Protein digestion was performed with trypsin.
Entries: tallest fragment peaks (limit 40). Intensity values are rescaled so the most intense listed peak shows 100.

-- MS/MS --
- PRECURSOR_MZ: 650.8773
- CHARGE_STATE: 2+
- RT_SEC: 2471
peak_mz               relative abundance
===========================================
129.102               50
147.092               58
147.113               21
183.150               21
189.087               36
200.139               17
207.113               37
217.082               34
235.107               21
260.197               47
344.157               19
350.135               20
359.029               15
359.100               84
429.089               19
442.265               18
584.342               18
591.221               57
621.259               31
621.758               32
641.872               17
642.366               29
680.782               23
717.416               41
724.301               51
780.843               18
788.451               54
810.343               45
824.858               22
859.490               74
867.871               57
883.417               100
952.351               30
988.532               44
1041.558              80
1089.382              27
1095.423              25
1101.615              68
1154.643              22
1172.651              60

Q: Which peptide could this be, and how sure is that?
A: KALEAAGATVEIK - near certain, 99%

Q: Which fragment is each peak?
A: 129.102 [y1-H2O]; 147.113 [y1]; 200.139 [b2]; 260.197 [y2]; 442.265 [b4]; 584.342 [b6]; 641.872 [p-H2O++]; 642.366 [p-NH3++]; 717.416 [y7]; 788.451 [y8]; 859.490 [y9]; 988.532 [y10]; 1041.558 [b11]; 1101.615 [y11]; 1154.643 [b12]; 1172.651 [y12]

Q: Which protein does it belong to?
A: Large ribosomal subunit protein bL12 (rplL, Q3ZXY0), residues 111 to 123.

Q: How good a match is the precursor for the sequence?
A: That is an error of +0.2 ppm, since the calculated m/z is 650.8772.

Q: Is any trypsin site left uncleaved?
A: 1 (after K1).

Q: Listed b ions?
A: b2, b4, b6, b11 and b12.